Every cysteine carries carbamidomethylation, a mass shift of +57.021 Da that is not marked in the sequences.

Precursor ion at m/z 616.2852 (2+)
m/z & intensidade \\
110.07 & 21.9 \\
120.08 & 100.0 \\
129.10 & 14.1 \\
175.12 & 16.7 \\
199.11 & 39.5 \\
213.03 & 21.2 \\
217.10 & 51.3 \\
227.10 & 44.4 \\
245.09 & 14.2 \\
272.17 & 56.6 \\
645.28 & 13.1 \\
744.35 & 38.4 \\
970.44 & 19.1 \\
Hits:
1) FNPEVDEEPR | 99%
PTMs: none; Mass error: +3.4 ppm
Peak assignments:
120.08,immonium F
175.12,y1
199.11,int. PE-28
227.10,int. PE
245.09,b2-17
272.17,y2
645.28,y5
744.35,y6
970.44,y8

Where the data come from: Sample organism: Microbacterium sp. LEw-1055. Sample details: strain: Viu22. Digestion was done with trypsin. Measured on Q Exactive HF.